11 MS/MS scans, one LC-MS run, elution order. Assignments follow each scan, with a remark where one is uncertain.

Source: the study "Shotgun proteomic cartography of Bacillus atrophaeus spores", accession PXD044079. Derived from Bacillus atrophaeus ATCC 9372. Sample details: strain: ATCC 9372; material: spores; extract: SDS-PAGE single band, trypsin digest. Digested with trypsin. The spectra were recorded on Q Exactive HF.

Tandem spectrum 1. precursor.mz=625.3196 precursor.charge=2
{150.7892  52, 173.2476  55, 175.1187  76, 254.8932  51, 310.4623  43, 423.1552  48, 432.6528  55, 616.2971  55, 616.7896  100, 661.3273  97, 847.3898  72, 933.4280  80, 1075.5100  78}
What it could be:
1) VFRADSQEAAR 90%
Elemental formula: C52H84N18O18
Precursor mass error: +2.8 ppm
Protein's organism: Bacillus atrophaeus
Measured neutral mass: 1248.625 Da
Order not shown by the fragments: V1-R3, A4-D5, S6-E8
Annotation: 175.1187 (y1 +R), 661.3273 (y6), 847.3898 (y8 +AD), 933.4280 (b8), 1075.5100 (b10 +AA)

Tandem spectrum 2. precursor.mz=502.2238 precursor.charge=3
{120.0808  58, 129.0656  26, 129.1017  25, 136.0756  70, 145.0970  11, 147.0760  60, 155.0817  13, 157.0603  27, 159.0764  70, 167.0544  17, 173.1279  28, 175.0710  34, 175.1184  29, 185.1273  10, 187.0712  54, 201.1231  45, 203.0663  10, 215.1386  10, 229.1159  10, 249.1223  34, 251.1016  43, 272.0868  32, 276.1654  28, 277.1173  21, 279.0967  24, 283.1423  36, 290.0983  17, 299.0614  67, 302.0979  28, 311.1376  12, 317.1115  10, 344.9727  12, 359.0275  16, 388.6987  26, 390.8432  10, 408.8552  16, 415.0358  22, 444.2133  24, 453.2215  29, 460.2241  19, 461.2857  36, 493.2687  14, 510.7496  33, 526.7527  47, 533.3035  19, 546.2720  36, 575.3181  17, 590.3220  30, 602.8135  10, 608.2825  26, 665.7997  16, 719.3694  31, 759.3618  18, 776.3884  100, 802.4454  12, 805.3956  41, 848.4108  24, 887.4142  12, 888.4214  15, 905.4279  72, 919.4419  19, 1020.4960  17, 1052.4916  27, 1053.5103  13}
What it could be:
1) SSDYFEGEEGKTR 99%
Elemental formula: C63H93N17O26
Precursor mass error: +1.2 ppm
Protein's organism: Bacillus atrophaeus
Measured neutral mass: 1503.650 Da
Order not shown by the fragments: G10-K11
Annotation: 175.1184 (y1 +R), 276.1654 (y2 +T), 461.2857 (y4 +GK), 590.3220 (y5 +E), 719.3694 (y6 +E), 776.3884 (y7 +G), 388.6987 (y7^2), 905.4279 (y8 +E), 453.2215 (y8^2), 1052.4916 (y9 +F), 526.7527 (y9^2), 608.2825 (y10^2 +Y), 665.7997 (y11^2 +D), 175.0710 (b2 +SS), 290.0983 (b3 +D), 759.3618 (y7-NH3), 887.4142 (y8-H2O), 444.2133 (y8-H2O^2), 157.0603 (b2-H2O), 272.0868 (b3-H2O), 147.0760 (a2), 203.0663 (internal SD), 249.1223 (internal FE-CO), 251.1016 (internal DY-CO), 277.1173 (internal FE), 279.0967 (internal DY), 283.1423 (internal YF-CO), 311.1376 (internal YF), 120.0808 (imm(F)), 136.0756 (imm(Y))
Probably mixed in: DADIATAEADKETR [z=3] - 187.0712 (b2), 302.0979 (b3), 533.3035 (y4), 848.4108 (y7), 919.4419 (y8), 1020.4960 (y9)

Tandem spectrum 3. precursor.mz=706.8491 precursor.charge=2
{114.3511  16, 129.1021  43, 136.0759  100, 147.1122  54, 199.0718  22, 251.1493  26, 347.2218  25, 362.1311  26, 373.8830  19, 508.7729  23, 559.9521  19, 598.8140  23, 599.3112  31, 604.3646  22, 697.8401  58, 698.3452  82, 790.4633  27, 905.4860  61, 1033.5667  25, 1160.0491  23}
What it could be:
1) ESYQDSVKETVK 99%
Elemental formula: C60H97N15O24
Precursor mass error: +0.4 ppm
Protein's organism: Bacillus atrophaeus
Measured neutral mass: 1411.684 Da
Order not shown by the fragments: E1-S2, S6-V7, K8-V11
Annotation: 147.1122 (y1 +K), 604.3646 (y5), 790.4633 (y7 +SV), 905.4860 (y8 +D), 1033.5667 (y9 +Q), 598.8140 (y10^2 +Y), 129.1021 (y1-H2O), 508.7729 (y9-NH3^2), 199.0718 (b2-H2O), 362.1311 (b3-H2O), 697.8401 (p-H2O^2), 698.3452 (p-NH3^2), 136.0759 (imm(Y)), 599.3112 (y10^2 13C)

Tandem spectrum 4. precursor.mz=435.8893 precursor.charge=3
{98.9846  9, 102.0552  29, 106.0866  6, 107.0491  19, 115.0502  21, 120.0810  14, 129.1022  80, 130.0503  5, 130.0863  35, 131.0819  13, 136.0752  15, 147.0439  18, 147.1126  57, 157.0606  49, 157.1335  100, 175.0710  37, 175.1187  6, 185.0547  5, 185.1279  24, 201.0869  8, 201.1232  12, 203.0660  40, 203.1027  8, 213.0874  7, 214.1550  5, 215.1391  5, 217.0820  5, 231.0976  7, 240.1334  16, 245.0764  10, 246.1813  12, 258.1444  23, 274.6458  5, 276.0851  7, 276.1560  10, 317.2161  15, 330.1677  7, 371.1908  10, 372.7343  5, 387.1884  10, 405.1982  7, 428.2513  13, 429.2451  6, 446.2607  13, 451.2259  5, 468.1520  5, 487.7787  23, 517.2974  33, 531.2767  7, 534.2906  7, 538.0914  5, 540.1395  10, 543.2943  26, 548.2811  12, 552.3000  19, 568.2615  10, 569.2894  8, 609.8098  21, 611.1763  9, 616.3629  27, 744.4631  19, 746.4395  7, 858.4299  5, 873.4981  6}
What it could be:
1) SDETEKVAEAVK 99%
Elemental formula: C54H92N14O23
Precursor mass error: +0.1 ppm
Protein's organism: Bacillus atrophaeus
Measured neutral mass: 1304.646 Da
Order not shown by the fragments: none
Annotation: 147.1126 (y1 +K), 246.1813 (y2 +V), 317.2161 (y3 +A), 446.2607 (y4 +E), 517.2974 (y5 +A), 616.3629 (y6 +V), 744.4631 (y7 +K), 372.7343 (y7^2), 873.4981 (y8 +E), 487.7787 (y9^2 +T), 552.3000 (y10^2 +E), 609.8098 (y11^2 +D), 203.0660 (b2 +SD), 129.1022 (y1-H2O), 130.0863 (y1-NH3), 428.2513 (y4-H2O), 543.2943 (y10-H2O^2), 185.0547 (b2-H2O), 175.0710 (a2), 371.1908 (internal VAEA), 102.0552 (imm(E))

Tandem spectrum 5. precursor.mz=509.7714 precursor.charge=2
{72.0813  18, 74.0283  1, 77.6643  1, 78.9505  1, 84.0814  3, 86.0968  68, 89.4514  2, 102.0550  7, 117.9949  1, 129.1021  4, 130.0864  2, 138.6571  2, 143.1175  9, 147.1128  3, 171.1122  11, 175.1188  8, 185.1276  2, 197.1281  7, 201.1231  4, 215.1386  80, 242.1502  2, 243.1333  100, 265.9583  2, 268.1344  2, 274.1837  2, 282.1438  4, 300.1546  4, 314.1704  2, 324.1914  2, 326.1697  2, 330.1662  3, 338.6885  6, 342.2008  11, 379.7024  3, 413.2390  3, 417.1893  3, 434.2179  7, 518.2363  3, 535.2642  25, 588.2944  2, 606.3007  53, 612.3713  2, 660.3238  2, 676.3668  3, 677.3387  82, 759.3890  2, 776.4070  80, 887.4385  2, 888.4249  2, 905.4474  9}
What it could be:
1) LEVAATC[Carbamidomethyl]VR 99%
Elemental formula: C42H75N13O14S
Precursor mass error: +0.5 ppm
Protein's organism: Bacillus atrophaeus
Measured neutral mass: 1017.528 Da
Order not shown by the fragments: none
Annotation: 175.1188 (y1 +R), 274.1837 (y2 +V), 434.2179 (y3 +C[Carbamidomethyl]), 535.2642 (y4 +T), 268.1344 (y4^2), 606.3007 (y5 +A), 677.3387 (y6 +A), 776.4070 (y7 +V), 905.4474 (y8 +E), 243.1333 (b2 +LE), 342.2008 (b3 +V), 413.2390 (b4 +A), 417.1893 (y3-NH3), 518.2363 (y4-NH3), 588.2944 (y5-H2O), 330.1662 (y6-H2O^2), 379.7024 (y7-H2O^2), 887.4385 (y8-H2O), 888.4249 (y8-NH3), 324.1914 (b3-H2O), 215.1386 (a2), 143.1175 (internal VA-CO), 171.1122 (internal VA), 242.1502 (internal VAA), 282.1438 (internal EVA-H2O), 300.1546 (internal EVA), 72.0813 (imm(V)), 86.0968 (imm(L/I)), 102.0550 (imm(E))

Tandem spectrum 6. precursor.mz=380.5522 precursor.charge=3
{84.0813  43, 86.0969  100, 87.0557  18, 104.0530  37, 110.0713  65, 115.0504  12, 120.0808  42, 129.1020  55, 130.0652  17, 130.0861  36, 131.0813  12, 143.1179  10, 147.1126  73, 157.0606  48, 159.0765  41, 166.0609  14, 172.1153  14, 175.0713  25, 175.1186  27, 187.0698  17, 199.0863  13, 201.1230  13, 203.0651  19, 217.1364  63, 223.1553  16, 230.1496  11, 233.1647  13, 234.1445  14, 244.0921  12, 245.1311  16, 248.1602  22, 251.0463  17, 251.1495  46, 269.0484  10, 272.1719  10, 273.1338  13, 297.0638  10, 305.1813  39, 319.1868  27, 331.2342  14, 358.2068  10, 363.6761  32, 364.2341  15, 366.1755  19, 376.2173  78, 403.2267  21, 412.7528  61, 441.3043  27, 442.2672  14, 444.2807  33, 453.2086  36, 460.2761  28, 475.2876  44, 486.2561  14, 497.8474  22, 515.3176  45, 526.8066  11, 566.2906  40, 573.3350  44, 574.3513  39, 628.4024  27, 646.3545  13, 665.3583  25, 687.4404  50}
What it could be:
1) SDIHLVVAGTK 99%
Elemental formula: C50H86N14O16
Precursor mass error: +0.1 ppm
Protein's organism: Bacillus atrophaeus
Measured neutral mass: 1138.635 Da
Order not shown by the fragments: none
Annotation: 147.1126 (y1 +K), 248.1602 (y2 +T), 305.1813 (y3 +G), 376.2173 (y4 +A), 475.2876 (y5 +V), 574.3513 (y6 +V), 687.4404 (y7 +L), 412.7528 (y8^2 +H), 526.8066 (y10^2 +DI), 203.0651 (b2 +SD), 453.2086 (b4 +IH), 566.2906 (b5 +L), 665.3583 (b6 +V), 129.1020 (y1-H2O), 130.0861 (y1-NH3), 230.1496 (y2-H2O), 358.2068 (y4-H2O), 175.0713 (a2), 131.0813 (internal GT-CO), 159.0765 (internal GT), 223.1553 (internal IH-CO), 251.1495 (internal IH), 364.2341 (internal IHL), 366.1755 (internal DIH), 84.0813 (imm(K-NH3)), 86.0969 (imm(L/I)), 110.0713 (imm(H))

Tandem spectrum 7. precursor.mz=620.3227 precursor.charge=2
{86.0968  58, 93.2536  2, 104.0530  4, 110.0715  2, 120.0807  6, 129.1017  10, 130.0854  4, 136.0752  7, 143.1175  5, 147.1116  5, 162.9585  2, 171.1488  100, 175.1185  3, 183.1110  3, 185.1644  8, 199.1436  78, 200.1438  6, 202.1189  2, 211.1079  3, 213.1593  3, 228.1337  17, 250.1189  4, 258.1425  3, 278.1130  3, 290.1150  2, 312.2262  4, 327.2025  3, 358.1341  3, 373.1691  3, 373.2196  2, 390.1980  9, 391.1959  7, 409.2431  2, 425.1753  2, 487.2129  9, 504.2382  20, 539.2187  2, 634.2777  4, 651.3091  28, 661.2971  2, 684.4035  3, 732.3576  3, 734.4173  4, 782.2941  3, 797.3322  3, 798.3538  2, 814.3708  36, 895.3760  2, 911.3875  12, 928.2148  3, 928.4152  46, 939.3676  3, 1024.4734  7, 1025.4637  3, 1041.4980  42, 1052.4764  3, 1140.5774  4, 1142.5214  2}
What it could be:
1) VVINYFNNEK 99%
Elemental formula: C57H86N14O17
Precursor mass error: +1.1 ppm
Protein's organism: Bacillus atrophaeus
Measured neutral mass: 1238.631 Da
Order not shown by the fragments: N8-E9
Annotation: 147.1116 (y1 +K), 390.1980 (y3 +NE), 504.2382 (y4 +N), 651.3091 (y5 +F), 814.3708 (y6 +Y), 928.4152 (y7 +N), 1041.4980 (y8 +I), 199.1436 (b2 +VV), 312.2262 (b3 +I), 129.1017 (y1-H2O), 130.0854 (y1-NH3), 258.1425 (y2-H2O), 373.1691 (y3-NH3), 487.2129 (y4-NH3), 634.2777 (y5-NH3), 911.3875 (y7-NH3), 1024.4734 (y8-NH3), 409.2431 (b4-NH3), 171.1488 (a2), 185.1644 (internal VI-CO), 213.1593 (internal VI), 228.1337 (internal IN), 250.1189 (internal NY-CO), 278.1130 (internal NY), 327.2025 (internal VIN), 358.1341 (internal NNE), 391.1959 (internal INY), 86.0968 (imm(L/I)), 120.0807 (imm(F)), 136.0752 (imm(Y))

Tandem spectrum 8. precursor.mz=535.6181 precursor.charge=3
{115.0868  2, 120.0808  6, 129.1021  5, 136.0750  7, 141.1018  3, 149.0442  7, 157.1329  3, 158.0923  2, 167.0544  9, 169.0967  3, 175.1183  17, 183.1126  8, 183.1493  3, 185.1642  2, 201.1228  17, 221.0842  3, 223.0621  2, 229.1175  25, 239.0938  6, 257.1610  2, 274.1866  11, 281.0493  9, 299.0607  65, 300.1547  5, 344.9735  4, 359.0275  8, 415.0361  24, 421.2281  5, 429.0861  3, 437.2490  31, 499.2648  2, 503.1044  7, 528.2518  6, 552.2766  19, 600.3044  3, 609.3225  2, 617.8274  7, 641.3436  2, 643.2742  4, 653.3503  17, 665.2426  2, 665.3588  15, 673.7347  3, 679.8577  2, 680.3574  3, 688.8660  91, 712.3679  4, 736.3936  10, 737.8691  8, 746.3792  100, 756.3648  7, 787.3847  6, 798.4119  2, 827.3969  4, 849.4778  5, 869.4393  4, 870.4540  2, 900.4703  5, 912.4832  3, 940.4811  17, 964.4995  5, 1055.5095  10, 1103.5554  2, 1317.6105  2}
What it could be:
1) IDAANRDLALDYVR 99%
Elemental formula: C69H113N21O23
Precursor mass error: +0.4 ppm
Protein's organism: Bacillus atrophaeus
Measured neutral mass: 1603.832 Da
Order not shown by the fragments: N5-R6
Annotation: 175.1183 (y1 +R), 274.1866 (y2 +V), 437.2490 (y3 +Y), 552.2766 (y4 +D), 665.3588 (y5 +L), 736.3936 (y6 +A), 849.4778 (y7 +L), 964.4995 (y8 +D), 617.8274 (y10^2 +NR), 653.3503 (y11^2 +A), 688.8660 (y12^2 +A), 746.3792 (y13^2 +D), 229.1175 (b2 +ID), 300.1547 (b3 +A), 756.3648 (b7), 869.4393 (b8 +L), 940.4811 (b9 +A), 158.0923 (y1-NH3), 257.1610 (y2-NH3), 679.8577 (y12-H2O^2), 680.3574 (y12-NH3^2), 737.8691 (y13-NH3^2), 201.1228 (a2), 912.4832 (a9), 136.0750 (imm(Y))

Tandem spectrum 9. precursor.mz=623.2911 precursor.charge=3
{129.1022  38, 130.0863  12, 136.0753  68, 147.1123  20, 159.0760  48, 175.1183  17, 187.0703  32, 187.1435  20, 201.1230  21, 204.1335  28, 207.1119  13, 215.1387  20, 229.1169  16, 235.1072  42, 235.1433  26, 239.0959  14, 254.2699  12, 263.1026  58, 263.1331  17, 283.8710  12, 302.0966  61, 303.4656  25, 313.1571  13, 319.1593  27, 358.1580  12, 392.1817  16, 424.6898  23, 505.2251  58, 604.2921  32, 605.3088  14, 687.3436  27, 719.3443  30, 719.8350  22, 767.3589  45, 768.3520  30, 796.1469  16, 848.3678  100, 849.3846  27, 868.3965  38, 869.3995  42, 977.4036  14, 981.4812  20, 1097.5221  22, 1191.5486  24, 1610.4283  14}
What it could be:
1) DADIYVTLEPC[Carbamidomethyl]SHYGK 90%
Elemental formula: C82H122N20O28S
Precursor mass error: +3.0 ppm
Protein's organism: Bacillus atrophaeus
Measured neutral mass: 1866.851 Da
Order not shown by the fragments: D1-A2, I4-V6, T7-L8, P10-Y14
Annotation: 147.1123 (y1 +K), 204.1335 (y2 +G), 848.3678 (y7), 424.6898 (y7^2), 977.4036 (y8 +E), 1191.5486 (y10 +TL), 187.0703 (b2 +DA), 302.0966 (b3 +D), 129.1022 (y1-H2O), 130.0863 (y1-NH3), 868.3965 (y15-NH3^2), 159.0760 (a2), 392.1817 (internal DIY), 136.0753 (imm(Y))

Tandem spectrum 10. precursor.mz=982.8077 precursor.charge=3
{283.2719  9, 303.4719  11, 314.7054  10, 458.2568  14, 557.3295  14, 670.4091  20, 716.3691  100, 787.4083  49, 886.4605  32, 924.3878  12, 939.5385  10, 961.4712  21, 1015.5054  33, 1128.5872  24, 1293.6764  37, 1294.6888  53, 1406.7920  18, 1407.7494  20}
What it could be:
1) AGFEVTAERPM[Oxidation]GPDASWLEVAPSGAQTR 60%
2) something unlisted 40%
Measured neutral mass: 2945.401 Da
Annotation: 716.3691 (y7), 787.4083 (y8 +A), 886.4605 (y9 +V), 1015.5054 (y10 +E), 1128.5872 (y11 +L), 961.4712 (b9)

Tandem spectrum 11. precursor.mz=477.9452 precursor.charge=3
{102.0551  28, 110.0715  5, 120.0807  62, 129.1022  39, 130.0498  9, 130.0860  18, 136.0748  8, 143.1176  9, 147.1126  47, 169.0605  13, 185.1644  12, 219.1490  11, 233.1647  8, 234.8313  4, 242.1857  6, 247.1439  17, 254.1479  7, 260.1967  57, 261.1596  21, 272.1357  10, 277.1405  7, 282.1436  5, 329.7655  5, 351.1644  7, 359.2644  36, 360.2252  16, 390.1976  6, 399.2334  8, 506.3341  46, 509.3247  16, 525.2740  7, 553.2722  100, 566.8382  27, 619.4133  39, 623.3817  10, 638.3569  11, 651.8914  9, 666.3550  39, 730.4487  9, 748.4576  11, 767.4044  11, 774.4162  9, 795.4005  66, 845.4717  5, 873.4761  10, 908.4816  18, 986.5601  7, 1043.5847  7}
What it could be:
1) EGLDRLELFVLK 99%
Elemental formula: C66H110N16O19
Precursor mass error: +0.3 ppm
Protein's organism: Bacillus atrophaeus
Measured neutral mass: 1430.814 Da
Order not shown by the fragments: R5-L6
Annotation: 147.1126 (y1 +K), 260.1967 (y2 +L), 359.2644 (y3 +V), 506.3341 (y4 +F), 619.4133 (y5 +L), 748.4576 (y6 +E), 509.3247 (y8^2 +RL), 566.8382 (y9^2 +D), 623.3817 (y10^2 +L), 651.8914 (y11^2 +G), 129.1022 (y1-H2O), 130.0860 (y1-NH3), 242.1857 (y2-H2O), 730.4487 (y6-H2O), 169.0605 (b2-H2O), 282.1436 (b3-H2O), 553.2722 (b5-H2O), 277.1405 (b5-H2O^2), 666.3550 (b6-H2O), 795.4005 (b7-H2O), 908.4816 (b8-H2O), 102.0551 (a1), 219.1490 (internal FV-CO), 233.1647 (internal LF-CO), 247.1439 (internal FV), 261.1596 (internal LF), 272.1357 (internal DR), 360.2252 (internal LFV), 399.2334 (internal RLE), 120.0807 (imm(F))